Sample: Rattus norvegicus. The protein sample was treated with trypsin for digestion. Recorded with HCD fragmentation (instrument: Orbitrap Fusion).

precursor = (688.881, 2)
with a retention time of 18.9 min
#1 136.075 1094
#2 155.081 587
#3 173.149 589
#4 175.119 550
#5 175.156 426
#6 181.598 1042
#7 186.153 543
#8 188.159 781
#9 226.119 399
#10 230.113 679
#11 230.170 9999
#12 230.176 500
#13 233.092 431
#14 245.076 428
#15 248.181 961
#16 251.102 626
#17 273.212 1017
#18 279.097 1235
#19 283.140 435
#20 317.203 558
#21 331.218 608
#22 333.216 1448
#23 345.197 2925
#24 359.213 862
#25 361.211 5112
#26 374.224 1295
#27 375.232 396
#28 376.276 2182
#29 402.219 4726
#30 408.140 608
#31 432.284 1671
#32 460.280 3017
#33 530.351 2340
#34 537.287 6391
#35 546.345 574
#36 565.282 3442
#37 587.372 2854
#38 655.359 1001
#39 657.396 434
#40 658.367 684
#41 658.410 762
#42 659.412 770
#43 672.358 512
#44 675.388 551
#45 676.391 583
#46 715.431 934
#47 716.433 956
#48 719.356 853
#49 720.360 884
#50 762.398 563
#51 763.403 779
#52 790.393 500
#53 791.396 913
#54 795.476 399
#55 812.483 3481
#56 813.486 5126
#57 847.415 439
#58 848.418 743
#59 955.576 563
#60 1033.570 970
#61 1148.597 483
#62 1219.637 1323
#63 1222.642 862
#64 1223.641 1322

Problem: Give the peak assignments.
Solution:
136.075 → imm(Y)
226.119 → int(PGA)
230.170 → whole tag
283.140 → int(PGAG)
317.203 → a1
345.197 → b1
374.224 → a2
376.276 → y1
402.219 → b2
530.351 → y3
537.287 → a3
565.282 → b3
587.372 → y4
658.410 → y5
715.431 → y6
719.356 → b5
762.398 → a6
790.393 → b6
812.483 → y7
847.415 → b7

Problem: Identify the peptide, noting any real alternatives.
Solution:
1. [TMT6plex]-DGYPGAGPGK[TMT6plex] (confidence 99%)

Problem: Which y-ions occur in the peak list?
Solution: y1, y3, y4, y5, y6 and y7.

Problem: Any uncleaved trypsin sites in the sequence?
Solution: No.